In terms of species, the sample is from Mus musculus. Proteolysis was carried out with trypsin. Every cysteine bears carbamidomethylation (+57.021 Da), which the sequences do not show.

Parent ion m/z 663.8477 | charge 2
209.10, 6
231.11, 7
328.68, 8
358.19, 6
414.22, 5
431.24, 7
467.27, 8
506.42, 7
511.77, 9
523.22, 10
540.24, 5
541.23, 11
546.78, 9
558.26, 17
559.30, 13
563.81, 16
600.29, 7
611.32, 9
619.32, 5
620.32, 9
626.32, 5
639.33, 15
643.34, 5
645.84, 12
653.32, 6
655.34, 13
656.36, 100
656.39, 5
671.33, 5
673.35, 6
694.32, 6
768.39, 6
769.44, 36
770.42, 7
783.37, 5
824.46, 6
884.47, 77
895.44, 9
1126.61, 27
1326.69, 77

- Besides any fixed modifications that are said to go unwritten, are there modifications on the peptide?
  The answer is no.

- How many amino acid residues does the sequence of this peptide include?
  11 amino acid residues.

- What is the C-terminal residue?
  Arginine, symbol R.

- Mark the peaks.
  {"y3": 431.24, "y4": 559.30, "y5": 656.36, "y5^2": 328.68, "y6": 769.44, "y7": 884.47, "y9": 1126.61, "y9^2": 563.81, "b5": 558.26, "b6": 671.33, "b7": 768.39, "y3-17": 414.22, "y5-17": 639.33, "y10-18^2": 619.32, "b5-18": 540.24, "b5-17": 541.23, "b6-18": 653.32, "parent-17^2": 655.34, "parent": 1326.69, "LPQQ internal": 467.27}

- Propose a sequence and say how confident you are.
  1. AENKDLPQQQR (99%)

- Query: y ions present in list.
  y3, y4, y5, y6, y7 and y9.

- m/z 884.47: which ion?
  The peak at m/z 884.47 comes from y7, that is, the last 7 residues (DLPQQQR), charge 1+.

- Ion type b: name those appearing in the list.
  b5, b6 and b7.

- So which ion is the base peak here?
  Assignment for m/z 656.36: y5, i.e. the last 5 residues (PQQQR), charge 1+.